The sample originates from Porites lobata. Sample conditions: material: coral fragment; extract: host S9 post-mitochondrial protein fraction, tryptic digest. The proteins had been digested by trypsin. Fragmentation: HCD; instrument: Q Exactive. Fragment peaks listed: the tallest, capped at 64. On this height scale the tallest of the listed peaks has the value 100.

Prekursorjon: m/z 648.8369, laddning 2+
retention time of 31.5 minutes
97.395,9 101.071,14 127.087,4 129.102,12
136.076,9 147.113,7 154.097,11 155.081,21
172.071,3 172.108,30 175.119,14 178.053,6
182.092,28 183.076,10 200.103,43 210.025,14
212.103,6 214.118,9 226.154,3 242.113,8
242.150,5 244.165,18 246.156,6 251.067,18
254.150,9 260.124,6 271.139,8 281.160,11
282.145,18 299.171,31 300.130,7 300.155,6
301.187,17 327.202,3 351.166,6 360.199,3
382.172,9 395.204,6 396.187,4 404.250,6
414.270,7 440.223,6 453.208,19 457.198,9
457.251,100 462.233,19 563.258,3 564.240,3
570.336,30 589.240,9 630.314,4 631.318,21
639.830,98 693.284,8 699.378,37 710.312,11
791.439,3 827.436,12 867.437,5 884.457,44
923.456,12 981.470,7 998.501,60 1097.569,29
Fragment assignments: y4 = 457.251; prec-H2O^2+ = 639.830; y9 = 998.501; y8 = 884.457; b2 = 200.103; y6 = 699.378; b3 = 299.171; y5 = 570.336; a2 = 172.108; y10 = 1097.569; b2-H2O = 182.092; b5-NH3 = 453.208; b3-NH3 = 282.145; y1 = 175.119; a1 = 101.071; y7 = 827.436; b3-H2O = 281.160; b7-NH3 = 710.312; b2-NH3 = 183.076; internal-VN = 214.118; internal-VNG = 271.139; y9-NH3 = 981.470; internal-NGQ = 300.130; y2 = 246.156; y4-NH3 = 440.223; b4-H2O = 395.204; internal-PN = 212.103; y8-NH3 = 867.437; b4-NH3 = 396.187; internal-NG = 172.071; y3 = 360.199
Rank 1: QAVNGQELPNAR
Confidence: near certain, 99%
Alternatives: nothing close
Modified residues: none | Chemical formula: C53H89N19O19 | Calculated mass: 1295.6582 Da | Precursor mass error: +0.8 ppm | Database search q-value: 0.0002